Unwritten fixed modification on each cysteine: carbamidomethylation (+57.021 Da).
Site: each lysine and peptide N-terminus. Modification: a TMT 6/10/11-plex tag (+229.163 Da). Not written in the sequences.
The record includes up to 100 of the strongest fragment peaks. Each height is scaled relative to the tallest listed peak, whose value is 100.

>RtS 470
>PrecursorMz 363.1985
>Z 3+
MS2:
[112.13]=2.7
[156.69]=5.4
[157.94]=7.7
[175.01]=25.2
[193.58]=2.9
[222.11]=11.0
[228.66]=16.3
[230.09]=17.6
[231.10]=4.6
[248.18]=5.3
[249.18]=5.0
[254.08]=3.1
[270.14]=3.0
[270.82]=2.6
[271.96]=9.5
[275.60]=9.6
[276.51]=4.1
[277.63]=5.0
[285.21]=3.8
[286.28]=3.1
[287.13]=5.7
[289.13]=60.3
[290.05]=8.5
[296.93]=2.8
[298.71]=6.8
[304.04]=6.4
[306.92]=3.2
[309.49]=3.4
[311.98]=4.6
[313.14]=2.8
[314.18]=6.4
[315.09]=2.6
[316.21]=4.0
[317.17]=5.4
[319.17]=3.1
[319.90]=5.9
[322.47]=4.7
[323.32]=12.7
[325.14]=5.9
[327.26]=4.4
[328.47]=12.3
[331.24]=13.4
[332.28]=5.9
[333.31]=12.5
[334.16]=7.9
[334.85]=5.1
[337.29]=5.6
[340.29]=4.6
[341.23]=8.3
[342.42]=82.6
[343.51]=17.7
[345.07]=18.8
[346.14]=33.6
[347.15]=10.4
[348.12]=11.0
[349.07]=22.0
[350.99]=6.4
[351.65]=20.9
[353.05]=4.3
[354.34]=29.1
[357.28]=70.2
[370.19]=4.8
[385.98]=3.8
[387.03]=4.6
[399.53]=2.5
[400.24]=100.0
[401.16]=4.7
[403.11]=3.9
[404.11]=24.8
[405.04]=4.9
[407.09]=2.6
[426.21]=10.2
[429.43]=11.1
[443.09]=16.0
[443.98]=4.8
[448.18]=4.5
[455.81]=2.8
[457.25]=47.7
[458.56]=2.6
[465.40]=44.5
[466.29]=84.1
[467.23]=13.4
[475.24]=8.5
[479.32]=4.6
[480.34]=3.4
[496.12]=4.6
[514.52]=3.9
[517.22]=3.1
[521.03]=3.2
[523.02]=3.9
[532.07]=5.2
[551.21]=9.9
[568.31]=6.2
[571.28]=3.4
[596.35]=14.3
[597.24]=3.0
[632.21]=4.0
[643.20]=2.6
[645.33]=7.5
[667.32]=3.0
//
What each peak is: y1 +R = 175.01 | y3 +GG = 289.13 | y4 +D = 404.11 | y5 +A = 475.24 | y7(2+) +P(ox)G = 323.32 | b1 +G = 287.13 | b2 +R = 443.09 | b2(2+) = 222.11 | b5(2+) +P(ox)GA = 342.42 | b6(2+) +D = 400.24 | b8(2+) +GG = 457.25 | b2-NH3 = 426.21 | precursor-H2O(3+) = 357.28 | y4 13C = 405.04 | b2 13C = 443.98
First choice: GRP(ox)GADGGR (prob. 75%) or another sequence or form (prob. 25%)
Precursor neutral mass: 1086.574 Da

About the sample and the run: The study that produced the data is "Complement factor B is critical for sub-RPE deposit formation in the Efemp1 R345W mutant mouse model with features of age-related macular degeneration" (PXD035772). Species of origin: Mus musculus. Digestion was done with trypsin. Acquisition details: instrument Orbitrap Fusion Lumos, fragmentation CID. Expect fragment mass errors of up to 0.5 m/z.